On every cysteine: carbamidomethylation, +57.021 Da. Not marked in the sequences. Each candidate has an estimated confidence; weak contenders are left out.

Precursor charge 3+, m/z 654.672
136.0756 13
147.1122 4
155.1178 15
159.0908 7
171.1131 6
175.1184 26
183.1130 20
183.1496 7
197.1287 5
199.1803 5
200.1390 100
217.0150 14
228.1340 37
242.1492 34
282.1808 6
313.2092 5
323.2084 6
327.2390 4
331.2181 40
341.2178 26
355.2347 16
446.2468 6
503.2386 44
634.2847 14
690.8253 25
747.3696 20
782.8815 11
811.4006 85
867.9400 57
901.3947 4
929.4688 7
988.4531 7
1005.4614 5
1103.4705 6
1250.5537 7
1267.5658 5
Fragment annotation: 171.1131 = internal-LG; 175.1184 = y1; 200.1390 = a2; 228.1340 = b2; 242.1492 = internal-LGA; 313.2092 = y2-18; 323.2084 = b3-18; 331.2181 = y2; 341.2178 = b3; 355.2347 = internal-LLGA; 446.2468 = y3; 503.2386 = y9^2; 634.2847 = y11^2; 690.8253 = y12^2; 747.3696 = y6; 782.8815 = y14^2; 811.4006 = y15^2; 867.9400 = y16^2; 988.4531 = y9-17; 1005.4614 = y9; 1103.4705 = y10-17; 1250.5537 = y11-17; 1267.5658 = y11
Assignment: NLLGALLFDSGNTAEDRR - near certain
Formula: C83H136N26O29
Monoisotopic mass: 1960.9967 Da
Share of listed intensity explained: 84%
Stretches of unproven order: N1-L2, A5-L6, F8-D9, S10-N12, T13-E15

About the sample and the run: The material is from Streptococcus mutans serotype C. Experimental condition: material: cytoplasmic membrane; medium: Terleckyj defined medium; genotype: srtA deletion. Protease for the digest: trypsin. MS instrument: Q Exactive HF.